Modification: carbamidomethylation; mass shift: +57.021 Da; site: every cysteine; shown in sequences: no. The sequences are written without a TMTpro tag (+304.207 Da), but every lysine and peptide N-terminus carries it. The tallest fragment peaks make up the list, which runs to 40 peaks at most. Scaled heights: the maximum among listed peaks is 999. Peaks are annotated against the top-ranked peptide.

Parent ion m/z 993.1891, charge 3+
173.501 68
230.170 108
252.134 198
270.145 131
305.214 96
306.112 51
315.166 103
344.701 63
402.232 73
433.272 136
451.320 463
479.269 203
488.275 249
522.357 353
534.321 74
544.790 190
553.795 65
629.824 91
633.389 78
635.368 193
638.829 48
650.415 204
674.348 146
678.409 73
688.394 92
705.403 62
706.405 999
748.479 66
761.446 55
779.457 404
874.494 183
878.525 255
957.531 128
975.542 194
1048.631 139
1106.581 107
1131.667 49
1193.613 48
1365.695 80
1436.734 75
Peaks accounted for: 252.134 internal TAP-H2O, 270.145 internal TAP, 305.214 tag ion, 306.112 internal TM[+15.9949]G, 433.272 b1, 451.320 y1, 522.357 y2, 534.321 b2, 633.389 y3-NH3, 635.368 b3, 650.415 y3, 678.409 a4, 688.394 b4-H2O, 706.405 b4, 761.446 y4-H2O, 779.457 y4, 874.494 b6, 878.525 y5, 957.531 b7-H2O, 975.542 b7, 1048.631 y7, 1106.581 b8, 1131.667 y8-CH4SO, 1193.613 b9, 1365.695 b11, 1436.734 b12
Leading candidate: QTTAPATMSTAASGTTM[+15.9949]GLVEQAK
Estimated confidence: confident
Molecular formula: C112[13C]14H215N29[15N]4O44S2 | Precursor mass error: +2.1 ppm | Matched intensity: 76% | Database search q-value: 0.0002 | Order not shown by the fragments: P5-A6, T10-A11, S13-M17, G18-L19

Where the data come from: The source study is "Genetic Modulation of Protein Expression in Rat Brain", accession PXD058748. Sample source (organism): Rattus norvegicus. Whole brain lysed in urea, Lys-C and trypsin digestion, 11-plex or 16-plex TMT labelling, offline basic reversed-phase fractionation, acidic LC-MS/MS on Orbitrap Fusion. Sample details: material: whole brain. The enzyme used for digestion was trypsin. The instrument in this experiment was Orbitrap Fusion; ions were fragmented by HCD.